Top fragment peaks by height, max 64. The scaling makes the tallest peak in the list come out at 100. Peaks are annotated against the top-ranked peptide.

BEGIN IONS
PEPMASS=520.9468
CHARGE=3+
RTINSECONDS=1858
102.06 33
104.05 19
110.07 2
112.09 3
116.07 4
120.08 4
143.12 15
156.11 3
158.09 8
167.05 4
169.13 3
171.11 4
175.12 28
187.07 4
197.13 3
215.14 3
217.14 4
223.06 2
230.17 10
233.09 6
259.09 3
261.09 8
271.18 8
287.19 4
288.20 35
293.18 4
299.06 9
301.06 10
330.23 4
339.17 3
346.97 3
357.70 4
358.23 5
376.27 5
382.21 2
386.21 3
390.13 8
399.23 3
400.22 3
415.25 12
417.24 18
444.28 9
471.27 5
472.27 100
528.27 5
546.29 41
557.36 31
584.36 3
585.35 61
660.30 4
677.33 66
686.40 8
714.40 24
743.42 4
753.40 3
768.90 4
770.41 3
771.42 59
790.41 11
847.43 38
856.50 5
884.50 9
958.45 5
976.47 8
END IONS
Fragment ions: 175.12 is y1 +R | 288.20 is y2 +L | 417.24 is y3 +E | 546.29 is y4 +E | 677.33 is y5 +M | 339.17 is y5++ | 790.41 is y6 +L | 847.43 is y7 +G | 976.47 is y8 +E | 287.19 is b1 +(tmt)-G | 358.23 is b2 +A | 415.25 is b3 +G | 472.27 is b4 +G | 585.35 is b5 +L | 714.40 is b6 +E | 771.42 is b7 +G | 884.50 is b8 +L | 158.09 is y1-NH3 | 271.18 is y2-NH3 | 399.23 is y3-H2O | 400.22 is y3-NH3 | 528.27 is y4-H2O | 660.30 is y5-NH3 | 753.40 is b7-H2O | 330.23 is a2 | 444.28 is a4 | 557.36 is a5 | 686.40 is a6 | 743.42 is a7 | 856.50 is a8 | 143.12 is internal GL-CO | 171.11 is internal GL | 187.07 is internal EG | 233.09 is internal ME-CO | 259.09 is internal EE | 261.09 is internal ME | 390.13 is internal MEE | 102.06 is immonium E | 104.05 is immonium M | 112.09 is immonium R-NH3 | 230.17 is cleaved tag
Sequence: (tmt)-GAGGLEGLMEELR - confident
Calculated mass: 1559.8180 Da | Error: +0.3 ppm | Bonds covered: 12 of 12 | Source protein: PBX homeobox interacting protein 1 (PBXIP1, A0A8V1AI75) | Protein positions: 399-411 | Species: Gallus gallus | Neutral mass: 1559.819 Da | Residues the ladder does not order: none

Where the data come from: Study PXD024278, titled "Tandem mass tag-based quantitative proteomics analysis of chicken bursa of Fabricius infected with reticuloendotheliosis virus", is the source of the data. This sample is of Gallus gallus origin. Recorded for this sample: strain: specific-pathogen-free chicken; material: bursa of Fabricius; fraction: 8. The digest was prepared with trypsin. Spectra from Q Exactive Plus, fragmentation method HCD.